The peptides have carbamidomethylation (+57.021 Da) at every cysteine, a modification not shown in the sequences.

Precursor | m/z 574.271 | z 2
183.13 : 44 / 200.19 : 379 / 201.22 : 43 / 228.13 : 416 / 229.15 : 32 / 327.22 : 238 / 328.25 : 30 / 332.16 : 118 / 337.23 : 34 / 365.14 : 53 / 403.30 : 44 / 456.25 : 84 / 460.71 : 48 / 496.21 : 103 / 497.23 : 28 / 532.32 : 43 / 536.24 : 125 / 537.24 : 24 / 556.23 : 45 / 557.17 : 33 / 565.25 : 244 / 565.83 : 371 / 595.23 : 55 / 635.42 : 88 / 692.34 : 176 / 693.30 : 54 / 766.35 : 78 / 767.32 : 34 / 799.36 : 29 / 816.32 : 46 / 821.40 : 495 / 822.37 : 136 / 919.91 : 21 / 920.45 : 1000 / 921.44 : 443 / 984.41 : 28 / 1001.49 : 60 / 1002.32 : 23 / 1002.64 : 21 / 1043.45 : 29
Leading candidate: NIVECEAGQK
Reliability: 99%
Molecular formula: C46H78N14O18S
Matched intensity: 76%
Cleavages seen: 7 of 9
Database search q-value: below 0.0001
Protein match: Inorganic diphosphatase (AB1Y20_015178, A0AB34JZM8)
Position in protein: 146-155
Protein's organism: Prymnesium parvum
Observed mass: 1146.527 Da
Residues the ladder does not order: N1-I2, G8-Q9
Assignments: 332.16 -> y3, 403.30 -> y4, 532.32 -> y5, 692.34 -> y6, 821.40 -> y7, 920.45 -> y8, 460.71 -> y8^2, 228.13 -> b2, 327.22 -> b3, 456.25 -> b4, 816.32 -> b7, 1001.49 -> b9, 799.36 -> b7-NH3, 984.41 -> b9-NH3, 200.19 -> a2, 565.25 -> precursor-H2O^2, 693.30 -> y6 M+1, 822.37 -> y7 M+1, 921.44 -> y8 M+1, 1002.32 -> b9 M+1

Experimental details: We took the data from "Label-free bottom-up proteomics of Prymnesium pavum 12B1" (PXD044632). Taxonomy: Prymnesium parvum. Experimental condition: strain: 12B1; material: lyophilized cell pellet; extract: tryptic peptides (urea/SDS lysate). Proteins were proteolysed with trypsin. Fragmentation by CID; spectra measured on Orbitrap Fusion. MS2 resolution: low (0.5 m/z tolerance).